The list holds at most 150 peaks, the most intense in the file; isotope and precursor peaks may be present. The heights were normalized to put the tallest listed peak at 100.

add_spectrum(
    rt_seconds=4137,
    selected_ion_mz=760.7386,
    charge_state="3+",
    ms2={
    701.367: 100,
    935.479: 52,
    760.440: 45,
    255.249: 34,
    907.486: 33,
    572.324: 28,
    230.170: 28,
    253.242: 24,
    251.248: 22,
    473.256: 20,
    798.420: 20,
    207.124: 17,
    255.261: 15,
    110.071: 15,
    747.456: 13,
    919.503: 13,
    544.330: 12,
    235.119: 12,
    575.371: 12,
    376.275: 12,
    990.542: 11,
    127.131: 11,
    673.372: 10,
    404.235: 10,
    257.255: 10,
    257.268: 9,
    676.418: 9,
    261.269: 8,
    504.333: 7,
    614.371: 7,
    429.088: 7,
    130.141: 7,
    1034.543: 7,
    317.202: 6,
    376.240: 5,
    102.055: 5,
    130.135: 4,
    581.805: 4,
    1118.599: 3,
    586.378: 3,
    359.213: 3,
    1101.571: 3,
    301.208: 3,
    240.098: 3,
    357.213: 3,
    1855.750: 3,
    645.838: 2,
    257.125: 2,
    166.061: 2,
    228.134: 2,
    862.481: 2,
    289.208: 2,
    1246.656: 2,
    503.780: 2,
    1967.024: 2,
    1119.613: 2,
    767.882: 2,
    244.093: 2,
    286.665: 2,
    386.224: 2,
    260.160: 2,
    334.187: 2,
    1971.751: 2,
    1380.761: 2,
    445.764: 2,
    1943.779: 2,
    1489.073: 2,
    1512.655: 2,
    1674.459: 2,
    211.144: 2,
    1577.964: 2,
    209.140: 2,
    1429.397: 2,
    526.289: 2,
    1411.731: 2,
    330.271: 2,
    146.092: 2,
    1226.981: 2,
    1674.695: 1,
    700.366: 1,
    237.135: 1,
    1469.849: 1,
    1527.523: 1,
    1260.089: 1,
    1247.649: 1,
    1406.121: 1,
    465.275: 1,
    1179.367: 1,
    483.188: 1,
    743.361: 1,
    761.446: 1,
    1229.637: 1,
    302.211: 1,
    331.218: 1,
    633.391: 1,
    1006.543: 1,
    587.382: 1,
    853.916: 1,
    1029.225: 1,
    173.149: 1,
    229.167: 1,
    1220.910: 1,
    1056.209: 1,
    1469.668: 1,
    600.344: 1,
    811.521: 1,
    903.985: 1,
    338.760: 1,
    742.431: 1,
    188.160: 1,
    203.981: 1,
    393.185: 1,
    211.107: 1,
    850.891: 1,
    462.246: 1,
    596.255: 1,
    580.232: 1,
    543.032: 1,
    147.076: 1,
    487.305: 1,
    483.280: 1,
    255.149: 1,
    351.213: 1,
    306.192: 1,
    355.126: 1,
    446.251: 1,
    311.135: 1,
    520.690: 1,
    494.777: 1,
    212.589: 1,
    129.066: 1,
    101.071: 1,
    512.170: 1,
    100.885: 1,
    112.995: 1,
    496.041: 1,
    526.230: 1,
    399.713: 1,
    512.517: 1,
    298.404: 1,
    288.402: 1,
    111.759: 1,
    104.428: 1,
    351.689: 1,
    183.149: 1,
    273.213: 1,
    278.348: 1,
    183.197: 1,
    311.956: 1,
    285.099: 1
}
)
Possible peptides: {"(tmt)-ENVEPHVQQAGDATAQK(tmt)": 0.99}
PTMs: a TMT 6/10/11-plex tag on the N-terminus and a TMT 6/10/11-plex tag on K17; Calculated mass: 2279.1912 Da; Explained intensity: 60%; Bonds covered: 16 of 16; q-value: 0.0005; Source protein: Apolipoprotein Eb (A0A3Q2DAB1); Measured neutral mass: 2279.194 Da
Assigned peaks: 376.275 (y1), 504.333 (y2), 575.371 (y3), 676.418 (y4), 747.456 (y5), 862.481 (y6), 919.503 (y7), 990.542 (y8), 1118.599 (y9), 1246.656 (y10), 673.372 (y11^2+), 359.213 (b1), 473.256 (b2), 572.324 (b3), 701.367 (b4), 798.420 (b5), 935.479 (b6), 1034.543 (b7), 581.805 (b8^2+), 645.838 (b9^2+), 487.305 (y2-NH3), 1101.571 (y9-NH3), 1229.637 (y10-NH3), 331.218 (a1), 544.330 (a3), 907.486 (a6), 129.066 (int(AG)), 207.124 (int(PH-CO)), 209.140 (int(HV-CO)), 228.134 (int(VQ)), 235.119 (int(PH)), 237.135 (int(HV)), 244.093 (int(AGD)), 257.125 (int(QQ)), 334.187 (int(PHV)), 462.246 (int(PHVQ)), 101.071 (Q immonium), 102.055 (E immonium), 110.071 (H immonium), 230.170 (intact tag), 127.131 (tag reporter), 130.135 (tag reporter), 130.141 (tag reporter), 1247.649 (y10 isotope)

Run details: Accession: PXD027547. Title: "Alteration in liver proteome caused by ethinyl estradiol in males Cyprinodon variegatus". The sample is from Cyprinodon variegatus. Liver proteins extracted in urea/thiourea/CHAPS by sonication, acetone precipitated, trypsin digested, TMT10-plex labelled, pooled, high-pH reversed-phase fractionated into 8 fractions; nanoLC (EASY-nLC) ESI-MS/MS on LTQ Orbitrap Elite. The sample: run type: fraction series; material: liver; sex: male; TMT mix: 5 ethinyl estradiol 100 ng/L pools and 5 solvent control (DMSO) pools; time: 7 days exposure. The digesting enzyme was trypsin. The experiment used LTQ Orbitrap Elite as its mass spectrometer.